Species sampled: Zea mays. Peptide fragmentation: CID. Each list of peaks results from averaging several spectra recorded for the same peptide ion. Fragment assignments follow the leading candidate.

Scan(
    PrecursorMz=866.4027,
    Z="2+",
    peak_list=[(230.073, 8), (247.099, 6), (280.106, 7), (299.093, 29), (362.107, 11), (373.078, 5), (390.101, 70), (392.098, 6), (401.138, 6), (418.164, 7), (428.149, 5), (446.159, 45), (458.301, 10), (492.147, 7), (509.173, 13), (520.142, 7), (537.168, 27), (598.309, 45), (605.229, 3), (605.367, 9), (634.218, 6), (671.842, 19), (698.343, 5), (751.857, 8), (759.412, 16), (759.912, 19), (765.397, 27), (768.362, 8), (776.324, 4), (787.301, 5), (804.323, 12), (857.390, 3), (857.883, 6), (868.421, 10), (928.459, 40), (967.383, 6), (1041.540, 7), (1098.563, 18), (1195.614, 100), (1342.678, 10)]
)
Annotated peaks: y4 at 458.30 | y5 +F at 605.37 | y6 +C(+57.02) at 765.40 | y7 +Y at 928.46 | y8 +L at 1041.54 | y9 +G at 1098.56 | y10 +P at 1195.61 | y10 2+ at 598.31 | y11 +F at 1342.68 | y11 2+ at 671.84 | y12 2+ +C(+57.02) at 751.86 | b2 +DN at 230.07 | b3 +C(+57.02) at 390.10 | b4 +F at 537.17 | b5 +P at 634.22 | b7 +GL at 804.32 | b8 +Y at 967.38 | b3-NH3 at 373.08 | b4-NH3 at 520.14 | b7-NH3 at 787.30 | a3 at 362.11 | a4 at 509.17 | a7 at 776.32 | precursor-H2O 2+ at 857.39 | precursor-NH3 2+ at 857.88
Leading candidate: DNC(+57.02)FPGLYC(+57.02)FGLLR, 99%
Formula: C78H114N20O21S2
Theoretical neutral mass: 1730.7909 Da
Intensity explained: 73%
Backbone bonds with an ion: 9 of 13